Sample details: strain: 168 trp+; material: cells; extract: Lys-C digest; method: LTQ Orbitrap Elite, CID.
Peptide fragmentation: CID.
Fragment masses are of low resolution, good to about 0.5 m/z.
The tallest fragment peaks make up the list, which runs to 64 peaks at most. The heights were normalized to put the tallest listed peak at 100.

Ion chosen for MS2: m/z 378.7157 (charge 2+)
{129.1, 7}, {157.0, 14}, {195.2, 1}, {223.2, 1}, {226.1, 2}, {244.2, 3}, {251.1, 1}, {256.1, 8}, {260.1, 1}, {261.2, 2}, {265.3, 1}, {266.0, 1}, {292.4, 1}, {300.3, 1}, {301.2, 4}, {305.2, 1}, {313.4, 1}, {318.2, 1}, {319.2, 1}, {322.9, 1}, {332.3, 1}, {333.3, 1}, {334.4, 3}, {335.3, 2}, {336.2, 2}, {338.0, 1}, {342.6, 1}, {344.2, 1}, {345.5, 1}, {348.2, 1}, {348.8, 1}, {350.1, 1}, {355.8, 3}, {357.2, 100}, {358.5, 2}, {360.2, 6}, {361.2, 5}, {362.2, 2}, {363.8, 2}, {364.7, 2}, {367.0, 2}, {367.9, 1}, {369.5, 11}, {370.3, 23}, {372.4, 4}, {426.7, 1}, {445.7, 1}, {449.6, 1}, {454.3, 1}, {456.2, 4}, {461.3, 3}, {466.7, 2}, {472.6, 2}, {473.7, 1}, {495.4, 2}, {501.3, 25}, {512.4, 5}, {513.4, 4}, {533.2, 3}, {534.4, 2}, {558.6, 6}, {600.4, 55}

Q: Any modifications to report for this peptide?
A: Yes, this peptide carries carbamylation on the N-terminus.

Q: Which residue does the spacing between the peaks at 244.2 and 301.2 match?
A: Observed difference: 57.0. Matching residue: glycine (G). Residue mass: 57.0.

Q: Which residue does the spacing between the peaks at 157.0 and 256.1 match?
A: The spacing comes out at 99.1. That corresponds to valine (V), residue mass 99.1.

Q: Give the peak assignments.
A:
- y2 +PK, 244.2
- y3 +G, 301.2
- y5 +EA, 501.3
- y6 +V, 600.4
- b1 +[+43.0058]-L, 157.0
- b2 +V, 256.1
- b4 +EA, 456.2
- a3, 357.2
- p-H2O++, 369.5

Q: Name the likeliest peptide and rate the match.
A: [+43.0058]-LVEAGPK (good)

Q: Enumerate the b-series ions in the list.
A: b1, b2 and b4.

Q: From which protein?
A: NADH dehydrogenase-like protein YjlD (yjlD, P80861), residues 195 to 201.

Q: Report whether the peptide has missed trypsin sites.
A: Missed cleavages: none.